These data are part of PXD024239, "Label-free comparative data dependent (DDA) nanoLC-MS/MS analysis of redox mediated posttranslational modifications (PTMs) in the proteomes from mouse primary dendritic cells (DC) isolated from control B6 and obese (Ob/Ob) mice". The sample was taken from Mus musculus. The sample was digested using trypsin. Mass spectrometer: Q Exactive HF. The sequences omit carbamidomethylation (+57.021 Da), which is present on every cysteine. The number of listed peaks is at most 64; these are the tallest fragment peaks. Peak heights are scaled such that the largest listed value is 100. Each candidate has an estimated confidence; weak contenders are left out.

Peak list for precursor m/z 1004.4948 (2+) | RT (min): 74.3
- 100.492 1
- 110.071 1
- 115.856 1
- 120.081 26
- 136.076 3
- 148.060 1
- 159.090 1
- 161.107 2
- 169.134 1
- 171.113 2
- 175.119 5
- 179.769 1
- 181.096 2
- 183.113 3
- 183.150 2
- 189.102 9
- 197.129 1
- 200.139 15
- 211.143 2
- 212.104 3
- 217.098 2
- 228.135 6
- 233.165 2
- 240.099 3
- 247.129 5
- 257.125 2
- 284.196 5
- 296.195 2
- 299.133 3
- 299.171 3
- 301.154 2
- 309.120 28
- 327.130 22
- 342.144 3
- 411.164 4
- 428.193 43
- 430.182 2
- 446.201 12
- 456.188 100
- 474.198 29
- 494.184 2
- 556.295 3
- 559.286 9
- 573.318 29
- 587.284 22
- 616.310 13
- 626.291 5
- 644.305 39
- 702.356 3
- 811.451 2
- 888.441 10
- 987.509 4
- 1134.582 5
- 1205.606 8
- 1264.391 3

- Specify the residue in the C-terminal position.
  Arginine, i.e. R.

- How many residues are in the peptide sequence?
  Residues: 17.

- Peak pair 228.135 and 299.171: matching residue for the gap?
  Measured gap 71.036 versus residue mass 71.037: a match to alanine (A).

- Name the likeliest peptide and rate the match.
  1. NIADNFQAFVWEPAMVR [99%]

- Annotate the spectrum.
  175.119: y1
573.318: y5
702.356: y6
888.441: y7
987.509: y8
1134.582: y9
1205.606: y10
228.135: b2
299.171: b3
556.295: y5-NH3
559.286: y9-NH3++
200.139: a2
120.081: F immonium
159.090: W immonium

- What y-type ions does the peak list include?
  y1, y5, y6, y7, y8, y9 and y10.

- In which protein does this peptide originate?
  T-complex protein 1 subunit eta (Cct7, P80313), residues 483 to 499.